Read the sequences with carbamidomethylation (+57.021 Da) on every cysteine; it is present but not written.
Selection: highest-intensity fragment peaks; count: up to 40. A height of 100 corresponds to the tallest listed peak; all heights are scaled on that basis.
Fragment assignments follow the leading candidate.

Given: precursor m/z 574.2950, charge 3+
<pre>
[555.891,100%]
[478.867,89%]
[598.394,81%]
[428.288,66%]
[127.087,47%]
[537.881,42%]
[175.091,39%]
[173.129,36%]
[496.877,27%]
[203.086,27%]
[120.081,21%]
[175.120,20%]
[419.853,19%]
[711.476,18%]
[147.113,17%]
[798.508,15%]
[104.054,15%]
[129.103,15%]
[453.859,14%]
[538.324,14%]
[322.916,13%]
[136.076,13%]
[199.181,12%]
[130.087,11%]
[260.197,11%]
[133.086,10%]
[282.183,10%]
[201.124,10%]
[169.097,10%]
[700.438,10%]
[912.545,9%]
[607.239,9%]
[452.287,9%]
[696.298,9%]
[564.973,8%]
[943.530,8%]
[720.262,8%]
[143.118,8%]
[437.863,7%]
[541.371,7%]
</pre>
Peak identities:
y1	147.113
y2	260.197
y4	428.288
y5	541.371
y6	598.394
y7	711.476
y8	798.508
y9	912.545
b2	203.086
b6	607.239
y1-H2O	129.103
y1-NH3	130.087
b7-H2O	720.262
a2	175.091
int(LPA)	282.183
imm. M	104.054
Interpretation: AMTSSEMANSLGLPALK (near certain)
PTMs: none | Precursor error: +5.6 ppm | Backbone bonds with an ion: 10 of 16 | Protein match: ADP-ribosylation factor-like protein 1 (ARL1, P40616) | Protein positions: 133-149 | Neutral mass: 1719.863 Da

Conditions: Origin (species): Homo sapiens. Conditions of this sample: material: colorectal tissue, microdissected cells (FFPE); clinical group: adenoma. Fragmentation | HCD.